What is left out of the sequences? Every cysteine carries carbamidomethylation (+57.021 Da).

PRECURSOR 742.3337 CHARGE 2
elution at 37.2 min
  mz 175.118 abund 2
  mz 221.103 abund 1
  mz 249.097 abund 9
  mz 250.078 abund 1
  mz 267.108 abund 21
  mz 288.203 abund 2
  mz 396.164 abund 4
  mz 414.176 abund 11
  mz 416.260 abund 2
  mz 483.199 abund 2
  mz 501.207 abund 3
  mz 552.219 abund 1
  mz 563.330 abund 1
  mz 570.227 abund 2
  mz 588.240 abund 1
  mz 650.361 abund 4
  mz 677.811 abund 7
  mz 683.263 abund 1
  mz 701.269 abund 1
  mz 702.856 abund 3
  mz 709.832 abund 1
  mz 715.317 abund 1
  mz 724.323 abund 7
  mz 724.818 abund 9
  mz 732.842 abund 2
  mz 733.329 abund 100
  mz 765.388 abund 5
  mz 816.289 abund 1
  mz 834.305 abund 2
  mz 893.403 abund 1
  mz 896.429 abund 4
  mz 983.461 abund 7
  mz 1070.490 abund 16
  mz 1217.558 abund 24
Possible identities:
* EHFSSMDSFQLR [very strong, 99%]
Mods: none
Matched intensity: 89%
Annotation: 175.12 -> y1, 249.10 -> b2-H2O, 267.11 -> b2, 288.20 -> y2, 396.16 -> b3-H2O, 414.18 -> b3, 416.26 -> y3, 483.20 -> b4-H2O, 501.21 -> b4, 563.33 -> y4, 570.23 -> b5-H2O, 588.24 -> b5, 650.36 -> y5, 677.81 -> y11 2+, 701.27 -> b6-H2O, 733.33 -> precursor-H2O 2+, 765.39 -> y6, 816.29 -> b7-H2O, 834.31 -> b7, 896.43 -> y7, 983.46 -> y8, 1070.49 -> y9, 1217.56 -> y10

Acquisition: Experimental condition: run type: standard. These are HCD spectra. These are synthetic peptides, not a digest.